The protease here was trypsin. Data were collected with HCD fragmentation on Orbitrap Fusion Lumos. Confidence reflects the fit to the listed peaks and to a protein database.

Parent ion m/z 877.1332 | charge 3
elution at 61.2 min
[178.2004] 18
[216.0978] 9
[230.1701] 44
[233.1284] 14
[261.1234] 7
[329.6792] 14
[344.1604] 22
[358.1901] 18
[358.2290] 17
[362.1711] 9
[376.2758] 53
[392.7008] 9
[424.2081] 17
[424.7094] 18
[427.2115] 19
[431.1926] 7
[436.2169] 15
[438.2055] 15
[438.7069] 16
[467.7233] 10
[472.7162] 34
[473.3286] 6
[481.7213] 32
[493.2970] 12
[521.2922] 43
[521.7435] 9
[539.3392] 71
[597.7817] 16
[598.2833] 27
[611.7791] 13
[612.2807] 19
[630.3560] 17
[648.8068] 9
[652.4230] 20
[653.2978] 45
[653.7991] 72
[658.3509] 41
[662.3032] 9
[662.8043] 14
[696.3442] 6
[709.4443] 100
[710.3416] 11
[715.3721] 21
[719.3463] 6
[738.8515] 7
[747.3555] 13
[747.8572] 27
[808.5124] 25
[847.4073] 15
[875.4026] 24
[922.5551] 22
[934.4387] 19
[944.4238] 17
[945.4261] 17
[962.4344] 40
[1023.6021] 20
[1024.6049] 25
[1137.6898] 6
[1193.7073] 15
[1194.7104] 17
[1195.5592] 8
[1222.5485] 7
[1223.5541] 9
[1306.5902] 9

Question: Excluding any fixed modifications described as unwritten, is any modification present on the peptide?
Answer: Yes, it bears a TMT 6/10/11-plex tag on the N-terminus, carbamidomethylation on C6 and a TMT 6/10/11-plex tag on K20.

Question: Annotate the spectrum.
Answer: 376.2758 = y1 +K[TMT6plex] | 539.3392 = y2 +Y | 652.4230 = y3 +I | 709.4443 = y4 +G | 808.5124 = y5 +V | 922.5551 = y6 +N | 1023.6021 = y7 +T | 1193.7073 = y9 +GL | 358.2290 = b2 +[TMT6plex]-GA | 521.2922 = b3 +Y | 658.3509 = b4 +H | 329.6792 = b4 2+ | 715.3721 = b5 +G | 358.1901 = b5 2+ | 875.4026 = b6 +C[Carbamidomethyl] | 438.2055 = b6 2+ | 962.4344 = b7 +S | 481.7213 = b7 2+ | 1222.5485 = b9 +PY | 611.7791 = b9 2+ | 662.3032 = b10 2+ +T | 747.3555 = b12 2+ +LG | 944.4238 = b7-H2O | 472.7162 = b7-H2O 2+ | 653.2978 = b10-H2O 2+ | 493.2970 = a3 | 630.3560 = a4 | 847.4073 = a6 | 934.4387 = a7 | 216.0978 = int(TN) | 233.1284 = int(PY-CO) | 261.1234 = int(PY) | 344.1604 = int(PYT-H2O) | 362.1711 = int(PYT) | 230.1701 = intact tag | 438.7069 = b6 2+ iso1 | 653.7991 = b10-H2O 2+ iso1 | 945.4261 = b7-H2O iso1 | 1024.6049 = y7 iso1 | 1194.7104 = y9 iso1 | 1223.5541 = b9 iso1

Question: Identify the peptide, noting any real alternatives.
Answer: [TMT6plex]-GAYHGC[Carbamidomethyl]SPYTLGLTNVGIYK[TMT6plex] (secure, 99%)

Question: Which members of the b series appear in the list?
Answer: b2, b3, b4, b5, b6, b7, b9, b10 and b12.

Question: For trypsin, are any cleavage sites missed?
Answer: None were missed.